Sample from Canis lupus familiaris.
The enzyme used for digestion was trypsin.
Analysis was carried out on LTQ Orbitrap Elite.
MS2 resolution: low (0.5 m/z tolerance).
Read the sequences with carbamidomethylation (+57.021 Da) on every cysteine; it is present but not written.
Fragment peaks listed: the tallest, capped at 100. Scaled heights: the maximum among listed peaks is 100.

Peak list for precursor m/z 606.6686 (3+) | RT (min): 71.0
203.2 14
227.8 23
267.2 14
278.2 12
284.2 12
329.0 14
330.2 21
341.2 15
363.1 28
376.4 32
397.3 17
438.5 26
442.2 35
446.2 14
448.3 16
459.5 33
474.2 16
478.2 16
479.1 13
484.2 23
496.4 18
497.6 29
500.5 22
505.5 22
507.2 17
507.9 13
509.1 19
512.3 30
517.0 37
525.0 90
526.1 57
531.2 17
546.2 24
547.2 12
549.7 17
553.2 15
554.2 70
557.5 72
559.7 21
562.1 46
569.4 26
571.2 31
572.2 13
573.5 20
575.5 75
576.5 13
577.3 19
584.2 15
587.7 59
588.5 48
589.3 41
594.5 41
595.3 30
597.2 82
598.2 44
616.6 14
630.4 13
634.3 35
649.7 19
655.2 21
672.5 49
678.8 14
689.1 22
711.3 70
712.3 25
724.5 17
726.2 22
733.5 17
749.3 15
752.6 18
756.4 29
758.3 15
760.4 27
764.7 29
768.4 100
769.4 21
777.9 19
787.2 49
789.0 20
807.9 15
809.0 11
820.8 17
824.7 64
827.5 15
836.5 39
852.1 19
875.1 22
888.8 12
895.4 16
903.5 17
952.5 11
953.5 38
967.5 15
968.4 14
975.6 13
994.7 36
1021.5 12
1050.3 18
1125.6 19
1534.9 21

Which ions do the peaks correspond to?
768.4	b8+
554.2	y10++ or b11++
711.3	y6+ or b7+
836.5	b16++
953.5	y8+
497.6	b10++
484.2	y4+
769.4	b8+ isotope
1534.9	b15+
827.5	b16-H2O++
284.2	y2+

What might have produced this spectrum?
ARVEAALGPELVQEAHK [0.99]

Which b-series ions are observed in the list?
b8, b10, b15 and b16.

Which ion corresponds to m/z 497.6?
m/z 497.6 represents b10++, namely the first 10 residues (ARVEAALGPE), charge 2+.

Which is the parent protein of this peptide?
glutathione transferase (LOC119877610, A0A8C0RRA9), residues 196 to 212 (not unique: other genes encoding it, 1).